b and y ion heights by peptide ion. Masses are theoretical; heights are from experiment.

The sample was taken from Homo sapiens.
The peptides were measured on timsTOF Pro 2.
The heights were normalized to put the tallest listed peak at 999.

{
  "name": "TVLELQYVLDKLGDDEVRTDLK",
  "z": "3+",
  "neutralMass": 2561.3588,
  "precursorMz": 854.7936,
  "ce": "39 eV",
  "mz": [1060.565,684.393,694.873,1004.023,1152.092,858.462,939.994,1125.087,731.441],
  "RelativeIntensity": [999,805,791,749,736,430,430,319,62],
  "ion": ["y18^2","b6","y12^2","y17^2","b20^2","y15^2","y16^2","y19^2","y6"]
}

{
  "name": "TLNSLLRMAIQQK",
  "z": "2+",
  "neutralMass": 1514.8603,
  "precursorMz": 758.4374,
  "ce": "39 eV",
  "mz": [403.230,529.298,1187.693,1000.561,1369.762,987.577,1100.661,1301.736,1241.703,1113.645,874.493],
  "RelativeIntensity": [999,793,693,593,506,493,493,400,373,320,280],
  "ion": ["y3","b5","y10","b9","b12","y8","y9","y11","b11","b10","y7"]
}

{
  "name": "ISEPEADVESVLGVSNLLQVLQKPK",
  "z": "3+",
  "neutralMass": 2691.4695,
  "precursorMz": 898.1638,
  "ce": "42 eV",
  "mz": [1069.115,768.977,533.853,477.311,862.027,1182.163,840.530,926.549,712.435,627.298,1267.773,1033.596,841.394,976.083,1066.698,1133.636,613.403,1290.200,742.325,500.319,1423.863,1246.684,1425.711,1536.947,1156.537,1057.468,953.614,1626.786],
  "RelativeIntensity": [999,751,668,637,611,611,585,585,549,533,518,507,492,487,481,430,383,336,326,316,310,295,269,176,155,104,52,47],
  "ion": ["y20^2","y14^2","y9^2","y8^2","y16^2","y22^2","y7","y17^2","y13^2","b6","y11","y19^2","b8","y18^2","y9","y21^2","y5","y24^2","b7","y4","y13","y23^2","b14","y14","b11","b10","y8","b16"]
}

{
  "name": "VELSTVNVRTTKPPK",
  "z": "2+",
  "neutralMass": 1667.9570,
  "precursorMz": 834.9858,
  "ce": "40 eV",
  "mz": [429.234,629.350,1040.621,1328.753,570.361,341.218,926.578],
  "RelativeIntensity": [999,759,726,512,503,454,339],
  "ion": ["b4","b6","y9","b12","y5","y3","y8"]
}

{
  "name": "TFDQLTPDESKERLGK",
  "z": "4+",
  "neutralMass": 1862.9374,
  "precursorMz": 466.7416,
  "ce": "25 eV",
  "mz": [579.809,706.341,492.209,630.333,531.283,317.218,817.489,946.532,605.293,1061.559,473.769,730.457,602.362,1158.611,1259.659],
  "RelativeIntensity": [999,638,579,579,485,475,470,445,371,366,361,341,307,232,104],
  "ion": ["y10^2","b6","b4","y11^2","y9^2","y3","y7","y8","b5","y9","y8^2","y6","y5","y10","y11"]
}

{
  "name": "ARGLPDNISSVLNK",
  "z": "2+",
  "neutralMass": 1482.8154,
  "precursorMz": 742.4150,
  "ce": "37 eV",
  "mz": [560.340,261.156,647.372,374.240,610.331,837.458,1110.590,398.251,724.374,1256.684,760.456,1011.522,924.490,874.499,1086.579,473.308,1337.717,989.526,1223.674],
  "RelativeIntensity": [999,930,846,709,701,656,625,587,511,458,427,389,381,374,351,252,214,206,183],
  "ion": ["y5","y2","y6","y3","b6","b8","b11","b4","b7","y12","y7","b10","b9","y8","y10","y4","b13","y9","b12"]
}

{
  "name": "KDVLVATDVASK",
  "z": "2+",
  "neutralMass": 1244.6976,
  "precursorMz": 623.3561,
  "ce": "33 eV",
  "mz": [456.282,790.430,903.515,244.129,343.198,1117.610,626.387,691.362,941.530,555.350,404.250,727.435,620.325,519.277,1012.567,842.462,1002.583,1099.599],
  "RelativeIntensity": [999,856,668,643,564,554,529,524,445,396,307,297,292,267,267,257,45,45],
  "ion": ["b4","y8","y9","b2","b3","y11","b6","y7","b9","b5","y4","b7","y6","y5","b10","b8","y10","b11"]
}